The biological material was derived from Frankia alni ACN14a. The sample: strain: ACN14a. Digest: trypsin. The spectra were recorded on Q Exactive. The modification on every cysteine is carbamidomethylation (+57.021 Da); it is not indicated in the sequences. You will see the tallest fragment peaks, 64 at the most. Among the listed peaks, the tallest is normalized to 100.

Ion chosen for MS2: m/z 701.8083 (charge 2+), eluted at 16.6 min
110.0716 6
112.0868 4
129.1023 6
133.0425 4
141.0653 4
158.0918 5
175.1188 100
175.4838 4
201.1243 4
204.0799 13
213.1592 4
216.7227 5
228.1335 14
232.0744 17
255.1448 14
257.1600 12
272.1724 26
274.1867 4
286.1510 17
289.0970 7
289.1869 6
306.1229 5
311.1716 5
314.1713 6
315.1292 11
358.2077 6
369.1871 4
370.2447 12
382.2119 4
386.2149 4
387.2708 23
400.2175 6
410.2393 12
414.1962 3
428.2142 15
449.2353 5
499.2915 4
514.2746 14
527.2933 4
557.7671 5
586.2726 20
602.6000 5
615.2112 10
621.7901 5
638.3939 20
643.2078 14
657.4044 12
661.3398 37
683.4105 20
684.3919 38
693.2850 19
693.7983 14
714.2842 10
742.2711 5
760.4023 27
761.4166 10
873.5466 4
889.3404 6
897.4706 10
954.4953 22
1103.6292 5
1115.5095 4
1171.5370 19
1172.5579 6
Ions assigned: 175.1188 -> y(1); 661.3398 -> y(5); 760.4023 -> y(6); 272.1724 -> y(2); 954.4953 -> y(8); 586.2726 -> y(10)(2+); 693.2850 -> precursor-NH3(2+); 1171.5370 -> y(10); 232.0744 -> b(2); 643.2078 -> b(6); 255.1448 -> y(2)-NH3; 514.2746 -> y(4); 204.0799 -> a(2); 897.4706 -> y(7); 714.2842 -> a(7); 615.2112 -> a(6); 289.0970 -> b(3); 110.0716 -> immonium H; 889.3404 -> b(8); 742.2711 -> b(7); 449.2353 -> y(7)(2+); 158.0918 -> y(1)-NH3; 621.7901 -> y(11)(2+); 557.7671 -> y(9)(2+); 386.2149 -> y(3); 112.0868 -> immonium R-NH3; 369.1871 -> y(3)-NH3; 133.0425 -> a(1)
Putative peptide: CAGCGHVFQNPR (confident, 99%)
Modified residues: only the fixed ones
Calculated monoisotopic mass: 1401.6030 Da
Share of listed intensity explained: 56%
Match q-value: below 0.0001
Protein match: Methyltransferase type 12 (FRAAL1908, Q0RPH5)
Protein positions: 371-382
Species: Frankia alni
Measured neutral mass: 1401.602 Da